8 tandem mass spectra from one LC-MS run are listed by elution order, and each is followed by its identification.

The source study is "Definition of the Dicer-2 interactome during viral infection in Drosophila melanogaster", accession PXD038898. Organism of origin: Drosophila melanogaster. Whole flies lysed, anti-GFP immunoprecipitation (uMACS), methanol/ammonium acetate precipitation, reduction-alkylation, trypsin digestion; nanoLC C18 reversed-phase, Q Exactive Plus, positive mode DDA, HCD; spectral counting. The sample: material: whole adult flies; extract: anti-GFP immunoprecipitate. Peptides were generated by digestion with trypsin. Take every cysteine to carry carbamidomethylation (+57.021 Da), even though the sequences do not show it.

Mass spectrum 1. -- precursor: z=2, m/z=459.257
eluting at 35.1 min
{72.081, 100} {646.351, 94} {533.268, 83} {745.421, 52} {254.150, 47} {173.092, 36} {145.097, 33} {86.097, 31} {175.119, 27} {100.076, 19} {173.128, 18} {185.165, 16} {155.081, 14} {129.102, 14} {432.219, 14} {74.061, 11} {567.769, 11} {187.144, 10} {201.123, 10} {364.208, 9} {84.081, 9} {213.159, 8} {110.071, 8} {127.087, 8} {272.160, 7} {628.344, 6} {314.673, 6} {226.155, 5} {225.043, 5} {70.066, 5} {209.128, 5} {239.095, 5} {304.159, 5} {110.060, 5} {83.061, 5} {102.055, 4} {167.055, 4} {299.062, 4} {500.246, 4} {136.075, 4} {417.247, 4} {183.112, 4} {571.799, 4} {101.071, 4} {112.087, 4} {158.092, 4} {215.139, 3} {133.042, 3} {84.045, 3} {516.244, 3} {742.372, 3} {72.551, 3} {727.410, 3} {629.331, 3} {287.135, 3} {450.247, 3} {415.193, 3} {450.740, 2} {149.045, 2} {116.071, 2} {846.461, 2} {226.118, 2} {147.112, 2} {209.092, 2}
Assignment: ATVLTQER (prob. 99%)
Modified residues: none | Theoretical neutral mass: 916.4978 Da | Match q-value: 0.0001
Assignments: 72.081 Imm-V; 74.061 Imm-T; 84.045 Imm-E-H2O; 86.097 Imm-L/I; 101.071 Imm-Q; 102.055 Imm-E; 112.087 Imm-R-NH3; 145.097 a2; 155.081 b2-H2O; 158.092 y1-NH3; 173.092 b2; 173.128 internal TV-CO; 175.119 y1; 183.112 internal TV-H2O; 185.165 internal VL-CO; 187.144 internal LT-CO; 201.123 internal TV; 213.159 internal VL; 215.139 internal LT; 254.150 b3-H2O; 272.160 b3; 287.135 y2-NH3; 304.159 y2; 314.673 y5-H2O++; 364.208 y6-H2O++; 415.193 y3-NH3; 432.219 y3; 450.247 precursor-H2O++; 450.740 precursor-NH3++; 516.244 y4-NH3; 533.268 y4; 628.344 y5-H2O; 629.331 y5-NH3; 646.351 y5; 727.410 y6-H2O; 745.421 y6; 846.461 y7

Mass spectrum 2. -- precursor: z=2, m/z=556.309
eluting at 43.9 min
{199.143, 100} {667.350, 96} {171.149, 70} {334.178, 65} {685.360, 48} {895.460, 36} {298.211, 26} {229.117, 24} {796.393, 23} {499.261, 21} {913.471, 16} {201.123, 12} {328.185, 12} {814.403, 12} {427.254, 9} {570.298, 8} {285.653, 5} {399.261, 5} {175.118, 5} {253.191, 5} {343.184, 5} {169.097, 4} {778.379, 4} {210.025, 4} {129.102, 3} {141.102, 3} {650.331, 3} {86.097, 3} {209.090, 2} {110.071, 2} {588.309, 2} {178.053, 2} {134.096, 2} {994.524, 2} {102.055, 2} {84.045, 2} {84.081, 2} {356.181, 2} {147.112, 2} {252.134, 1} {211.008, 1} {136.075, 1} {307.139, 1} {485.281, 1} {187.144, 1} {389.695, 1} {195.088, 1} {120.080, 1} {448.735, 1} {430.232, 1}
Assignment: VVVEDGKTHK (prob. 90%)
Modified residues: none | Theoretical neutral mass: 1110.6033 Da | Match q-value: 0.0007
Assignments: 84.045 Imm-E-H2O; 84.081 Imm-K-NH3; 102.055 Imm-E; 110.071 Imm-H; 129.102 y1-H2O; 147.112 y1; 171.149 a2; 199.143 b2; 201.123 internal VE-CO; 229.117 internal VE; 298.211 b3; 328.185 internal VVE; 334.178 y6-H2O++; 343.184 y6++; 399.261 a4; 427.254 b4; 667.350 y6-H2O; 685.360 y6; 796.393 y7-H2O; 814.403 y7; 895.460 y8-H2O; 913.471 y8; 994.524 y9-H2O

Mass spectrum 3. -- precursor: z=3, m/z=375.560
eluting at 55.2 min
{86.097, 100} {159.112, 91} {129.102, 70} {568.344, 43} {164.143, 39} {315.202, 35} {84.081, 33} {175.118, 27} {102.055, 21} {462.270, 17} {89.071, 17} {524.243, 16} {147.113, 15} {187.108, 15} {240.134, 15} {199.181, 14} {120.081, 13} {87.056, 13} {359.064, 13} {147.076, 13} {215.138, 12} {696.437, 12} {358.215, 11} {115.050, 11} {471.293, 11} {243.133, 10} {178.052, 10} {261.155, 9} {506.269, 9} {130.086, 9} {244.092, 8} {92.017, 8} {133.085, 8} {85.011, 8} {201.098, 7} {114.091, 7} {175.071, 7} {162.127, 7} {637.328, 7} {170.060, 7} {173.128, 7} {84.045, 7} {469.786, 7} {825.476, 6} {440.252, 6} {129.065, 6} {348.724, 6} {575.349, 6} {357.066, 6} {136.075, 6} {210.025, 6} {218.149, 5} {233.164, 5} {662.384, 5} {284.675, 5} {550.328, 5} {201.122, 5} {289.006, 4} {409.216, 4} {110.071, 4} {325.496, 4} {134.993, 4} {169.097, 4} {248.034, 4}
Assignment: SVIEKPPIGGK (prob. 99%)
Modified residues: none | Theoretical neutral mass: 1123.6601 Da | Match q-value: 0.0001
Assignments: 84.045 Imm-E-H2O; 84.081 Imm-K-NH3; 86.097 Imm-L/I; 102.055 Imm-E; 129.102 y1-H2O; 130.086 y1-NH3; 147.113 y1; 159.112 a2; 169.097 b2-H2O; 187.108 b2; 261.155 y3; 284.675 y6++; 348.724 y7++; 469.786 y9++; 471.293 y5; 568.344 y6; 696.437 y7; 825.476 y8

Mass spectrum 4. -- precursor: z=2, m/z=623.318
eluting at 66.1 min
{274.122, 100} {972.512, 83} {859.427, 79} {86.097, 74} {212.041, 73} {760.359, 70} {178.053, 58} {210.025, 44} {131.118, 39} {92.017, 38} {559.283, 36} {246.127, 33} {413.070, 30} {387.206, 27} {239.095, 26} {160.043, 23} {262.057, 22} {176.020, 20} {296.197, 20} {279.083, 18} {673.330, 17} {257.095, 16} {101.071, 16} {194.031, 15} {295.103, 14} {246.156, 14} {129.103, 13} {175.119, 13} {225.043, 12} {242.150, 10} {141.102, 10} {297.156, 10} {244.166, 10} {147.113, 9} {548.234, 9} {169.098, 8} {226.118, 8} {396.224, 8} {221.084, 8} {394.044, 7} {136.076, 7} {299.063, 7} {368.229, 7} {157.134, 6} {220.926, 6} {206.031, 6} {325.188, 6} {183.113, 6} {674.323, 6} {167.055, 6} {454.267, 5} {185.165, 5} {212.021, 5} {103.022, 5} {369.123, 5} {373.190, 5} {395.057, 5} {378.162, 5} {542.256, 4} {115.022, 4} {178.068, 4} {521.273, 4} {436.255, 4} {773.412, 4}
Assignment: LCIVSNPSEAR (prob. 99%)
Modified residues: only the fixed ones | Theoretical neutral mass: 1244.6183 Da | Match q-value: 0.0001
Assignments: 86.097 Imm-L/I; 175.119 y1; 246.127 a2; 246.156 y2; 274.122 b2; 373.190 internal CIV; 387.206 b3; 542.256 y5-NH3; 559.283 y5; 673.330 y6; 760.359 y7; 859.427 y8; 972.512 y9

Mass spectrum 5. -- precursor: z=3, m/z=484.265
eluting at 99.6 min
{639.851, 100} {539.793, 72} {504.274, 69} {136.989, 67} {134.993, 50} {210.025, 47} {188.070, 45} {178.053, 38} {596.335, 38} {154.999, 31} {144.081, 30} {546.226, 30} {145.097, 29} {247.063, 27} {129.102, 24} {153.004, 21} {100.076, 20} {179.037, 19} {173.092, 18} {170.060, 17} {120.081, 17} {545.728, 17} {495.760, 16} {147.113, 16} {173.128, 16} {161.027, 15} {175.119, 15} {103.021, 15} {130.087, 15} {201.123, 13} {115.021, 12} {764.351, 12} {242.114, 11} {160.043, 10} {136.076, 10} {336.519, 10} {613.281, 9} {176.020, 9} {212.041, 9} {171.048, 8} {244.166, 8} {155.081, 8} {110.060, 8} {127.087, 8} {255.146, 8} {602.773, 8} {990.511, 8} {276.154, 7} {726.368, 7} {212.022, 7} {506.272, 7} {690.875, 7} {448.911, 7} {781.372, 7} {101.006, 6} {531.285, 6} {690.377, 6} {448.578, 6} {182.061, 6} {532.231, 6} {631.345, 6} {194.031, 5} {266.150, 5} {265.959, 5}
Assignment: ATSLAPFTRPSFR (prob. 99%)
Modified residues: none | Theoretical neutral mass: 1449.7728 Da | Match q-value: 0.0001
Assignments: 120.081 Imm-F; 145.097 a2; 155.081 b2-H2O; 173.092 b2; 175.119 y1; 242.114 b3-H2O; 495.760 y8-NH3++; 504.274 y8++; 506.272 y4; 531.285 y9-NH3++; 539.793 y9++; 596.335 y10++; 639.851 y11++; 690.377 y12++; 690.875 y12++ isotope; 990.511 y8-NH3

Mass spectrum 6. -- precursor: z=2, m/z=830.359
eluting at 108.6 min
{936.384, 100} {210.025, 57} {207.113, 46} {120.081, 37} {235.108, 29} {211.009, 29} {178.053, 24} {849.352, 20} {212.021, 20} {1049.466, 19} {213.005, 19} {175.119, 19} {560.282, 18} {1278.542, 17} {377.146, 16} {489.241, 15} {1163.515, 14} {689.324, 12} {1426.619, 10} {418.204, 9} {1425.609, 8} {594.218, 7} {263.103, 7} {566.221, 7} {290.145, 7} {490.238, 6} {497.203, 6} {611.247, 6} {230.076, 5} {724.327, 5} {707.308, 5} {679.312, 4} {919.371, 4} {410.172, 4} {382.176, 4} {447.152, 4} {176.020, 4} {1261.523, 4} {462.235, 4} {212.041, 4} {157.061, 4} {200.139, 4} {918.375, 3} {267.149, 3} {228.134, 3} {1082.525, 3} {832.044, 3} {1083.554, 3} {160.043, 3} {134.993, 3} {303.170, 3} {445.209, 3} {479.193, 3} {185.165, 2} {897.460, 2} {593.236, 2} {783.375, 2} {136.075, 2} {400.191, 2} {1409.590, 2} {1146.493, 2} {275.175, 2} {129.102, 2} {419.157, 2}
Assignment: SFFDNISCEAAQDR (prob. 99%)
Modified residues: only the fixed ones | Theoretical neutral mass: 1658.6995 Da | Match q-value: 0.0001
Assignments: 120.081 Imm-F; 175.119 y1; 200.139 internal NI-CO; 207.113 a2; 228.134 internal NI; 230.076 internal DN; 235.108 b2; 263.103 internal FD; 290.145 y2; 377.146 internal FDN; 382.176 b3; 400.191 y3-H2O; 410.172 internal FFD; 418.204 y3; 479.193 b4-H2O; 489.241 y4; 497.203 b4; 560.282 y5; 593.236 b5-H2O; 594.218 b5-NH3; 611.247 b5; 689.324 y6; 707.308 b6-NH3; 724.327 b6; 849.352 y7; 918.375 y8-H2O; 936.384 y8; 1049.466 y9; 1146.493 y10-NH3; 1163.515 y10; 1278.542 y11; 1425.609 y12; 1426.619 y12 isotope

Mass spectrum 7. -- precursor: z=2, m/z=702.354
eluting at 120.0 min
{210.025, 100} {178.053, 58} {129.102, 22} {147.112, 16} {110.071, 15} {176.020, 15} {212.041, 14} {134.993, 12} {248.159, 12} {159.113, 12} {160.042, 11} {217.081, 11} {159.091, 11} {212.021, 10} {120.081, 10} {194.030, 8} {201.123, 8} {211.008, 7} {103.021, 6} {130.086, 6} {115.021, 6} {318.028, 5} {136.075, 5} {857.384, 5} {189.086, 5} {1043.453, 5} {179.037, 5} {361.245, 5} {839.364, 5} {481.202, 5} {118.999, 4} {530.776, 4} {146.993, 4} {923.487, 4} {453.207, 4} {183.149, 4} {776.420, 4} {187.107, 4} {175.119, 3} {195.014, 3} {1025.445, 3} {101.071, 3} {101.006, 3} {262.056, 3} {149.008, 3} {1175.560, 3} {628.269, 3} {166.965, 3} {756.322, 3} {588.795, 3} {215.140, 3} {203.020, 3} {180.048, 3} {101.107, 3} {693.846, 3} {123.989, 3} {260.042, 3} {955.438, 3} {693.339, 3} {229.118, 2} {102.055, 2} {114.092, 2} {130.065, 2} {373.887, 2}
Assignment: DLDHFQTWLTK (prob. 99%)
Modified residues: none | Theoretical neutral mass: 1402.6881 Da | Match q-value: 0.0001
Assignments: 101.071 Imm-Q; 101.107 Imm-K; 110.071 Imm-H; 120.081 Imm-F; 129.102 y1-H2O; 130.086 y1-NH3; 147.112 y1; 159.091 Imm-W; 201.123 a2; 229.118 b2; 248.159 y2; 361.245 y3; 453.207 a4; 481.202 b4; 530.776 y8++; 628.269 b5; 693.339 precursor-H2O++; 693.846 precursor-NH3++; 756.322 b6; 776.420 y6; 839.364 b7-H2O; 857.384 b7; 923.487 y7; 1025.445 b8-H2O; 1043.453 b8; 1175.560 y9

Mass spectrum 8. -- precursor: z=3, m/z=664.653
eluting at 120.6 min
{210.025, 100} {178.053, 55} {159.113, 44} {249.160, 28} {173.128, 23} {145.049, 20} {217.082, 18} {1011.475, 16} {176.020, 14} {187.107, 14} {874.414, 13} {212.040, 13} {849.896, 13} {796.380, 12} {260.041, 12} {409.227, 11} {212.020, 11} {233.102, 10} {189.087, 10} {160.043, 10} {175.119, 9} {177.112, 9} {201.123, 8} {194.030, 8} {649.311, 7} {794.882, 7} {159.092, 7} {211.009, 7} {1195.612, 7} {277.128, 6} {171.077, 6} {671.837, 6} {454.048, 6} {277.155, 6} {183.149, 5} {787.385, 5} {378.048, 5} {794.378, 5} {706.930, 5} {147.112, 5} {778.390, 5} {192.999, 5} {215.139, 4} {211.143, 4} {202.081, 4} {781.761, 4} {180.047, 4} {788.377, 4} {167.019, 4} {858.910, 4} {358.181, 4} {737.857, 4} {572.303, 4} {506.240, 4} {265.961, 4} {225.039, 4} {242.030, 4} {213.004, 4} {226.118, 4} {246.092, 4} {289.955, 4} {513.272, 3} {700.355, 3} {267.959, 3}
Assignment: YLQNMFALHSSQYPHR (prob. 99%)
Modified residues: none | Theoretical neutral mass: 1990.9472 Da | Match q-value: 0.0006
Assignments: 175.119 y1; 249.160 a2; 277.155 b2; 409.227 y3; 506.240 y8++; 671.837 y11++; 700.355 y5; 787.385 y6; 794.378 y13++; 794.882 y13++ isotope; 849.896 y14-NH3++; 874.414 y7; 1011.475 y8; 1195.612 y10